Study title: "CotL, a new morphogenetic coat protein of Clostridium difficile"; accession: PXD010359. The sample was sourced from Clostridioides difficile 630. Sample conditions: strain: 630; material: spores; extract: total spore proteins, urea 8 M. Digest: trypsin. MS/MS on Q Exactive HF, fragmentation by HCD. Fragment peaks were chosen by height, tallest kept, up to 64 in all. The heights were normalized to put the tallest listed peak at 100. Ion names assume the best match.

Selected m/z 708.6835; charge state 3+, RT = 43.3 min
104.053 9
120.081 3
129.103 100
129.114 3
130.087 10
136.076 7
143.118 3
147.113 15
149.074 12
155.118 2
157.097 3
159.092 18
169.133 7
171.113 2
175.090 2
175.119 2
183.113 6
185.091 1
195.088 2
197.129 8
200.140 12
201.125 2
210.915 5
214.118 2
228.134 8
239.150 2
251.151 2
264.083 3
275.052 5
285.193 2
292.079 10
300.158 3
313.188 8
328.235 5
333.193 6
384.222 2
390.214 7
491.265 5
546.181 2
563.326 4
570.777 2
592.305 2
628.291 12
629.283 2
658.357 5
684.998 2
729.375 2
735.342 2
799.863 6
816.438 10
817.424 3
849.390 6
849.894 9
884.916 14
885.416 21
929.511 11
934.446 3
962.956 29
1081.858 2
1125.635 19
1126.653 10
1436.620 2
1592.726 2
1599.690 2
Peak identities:
129.10 y1-H2O
129.11 immonium R
130.09 y1-NH3
136.08 immonium Y
147.11 y1
159.09 immonium W
183.11 b2-NH3
200.14 b2
228.13 int. GVA
239.15 b3-H2O
285.19 int. KGV
300.16 int. AVE
333.19 y2
390.21 y3
491.27 y4
570.78 y9^2
592.31 y5
628.29 y10^2
735.34 y12^2
799.86 y13^2
849.39 y14^2
849.89 y14^2 13C
884.92 y15^2
885.42 y15^2 13C
934.45 y16^2
962.96 y17^2
Sequence: AKGVAVEVDDRDNYTTGWK [99%]
Calculated mass: 2123.0283 Da
Precursor error: +0.2 ppm
Backbone bonds with an ion: 13 of 18
Protein's organism: Clostridioides difficile
Observed mass: 2123.029 Da